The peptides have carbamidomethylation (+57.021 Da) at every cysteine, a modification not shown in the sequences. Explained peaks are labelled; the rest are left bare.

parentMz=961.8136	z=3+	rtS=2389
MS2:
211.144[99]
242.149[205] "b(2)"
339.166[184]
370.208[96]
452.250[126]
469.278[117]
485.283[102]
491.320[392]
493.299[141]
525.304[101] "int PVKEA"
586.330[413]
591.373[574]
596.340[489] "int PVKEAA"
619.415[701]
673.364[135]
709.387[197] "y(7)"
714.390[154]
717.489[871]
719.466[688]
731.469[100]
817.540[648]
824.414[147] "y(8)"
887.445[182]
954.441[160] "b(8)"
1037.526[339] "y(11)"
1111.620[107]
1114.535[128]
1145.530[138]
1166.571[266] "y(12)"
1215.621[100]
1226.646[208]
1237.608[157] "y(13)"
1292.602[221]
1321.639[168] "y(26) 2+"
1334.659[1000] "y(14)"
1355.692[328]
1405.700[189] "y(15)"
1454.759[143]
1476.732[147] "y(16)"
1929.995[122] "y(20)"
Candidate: IQEDEEPIPVKEAAPAEGGVDSSFAGLK
Match confidence: 0.90
Molecular formula: C126H199N31O46
Theoretical neutral mass: 2882.4185 Da
Share of listed intensity explained: 34%
Cleavages seen: 10 of 27
Probably co-isolated: ALVNAYFEEPDTIQGEK/2 at m/z 962.47, with b(5) 469.278, y(8) 887.445, y(10) 1145.530, y(11) 1292.602

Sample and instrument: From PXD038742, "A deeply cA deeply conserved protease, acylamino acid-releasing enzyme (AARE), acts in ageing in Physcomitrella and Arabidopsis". Sample conditions: organism: Physcomitrella patens. The sample was digested using trypsin. MS used: Q Exactive.